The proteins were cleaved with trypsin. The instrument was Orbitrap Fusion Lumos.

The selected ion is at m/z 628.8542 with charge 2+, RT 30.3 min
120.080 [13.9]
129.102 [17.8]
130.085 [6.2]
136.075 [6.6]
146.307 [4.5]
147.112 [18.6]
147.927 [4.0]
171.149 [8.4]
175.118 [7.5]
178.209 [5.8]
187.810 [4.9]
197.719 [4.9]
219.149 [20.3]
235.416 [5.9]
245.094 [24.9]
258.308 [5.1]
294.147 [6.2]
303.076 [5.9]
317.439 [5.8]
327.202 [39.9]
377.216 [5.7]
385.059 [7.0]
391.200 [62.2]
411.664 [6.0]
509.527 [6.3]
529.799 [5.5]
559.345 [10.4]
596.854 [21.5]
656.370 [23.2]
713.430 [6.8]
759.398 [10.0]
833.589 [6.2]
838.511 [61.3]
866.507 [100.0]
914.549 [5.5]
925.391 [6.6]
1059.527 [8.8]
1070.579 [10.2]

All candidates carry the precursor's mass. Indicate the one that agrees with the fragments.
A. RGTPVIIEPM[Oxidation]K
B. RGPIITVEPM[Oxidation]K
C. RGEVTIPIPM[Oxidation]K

Candidate C, RGEVTIPIPM[Oxidation]K. How many b and y ions does each candidate match? 4 for A, 4 for B and 6 for C.

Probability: 0.99
Matched peaks:
| m/z | ion |
|---|---|
| 866.507 | b8 |
| 391.200 | y3 |
| 838.511 | a8 |
| 327.202 | y3-CH4SO |
| 656.370 | b6 |
| 596.854 | parent-CH4SO 2+ |
| 147.112 | y1 |
| 129.102 | y1-H2O |
| 130.085 | y1-NH3 |
| 294.147 | y2 |
| 377.216 | b7 2+ |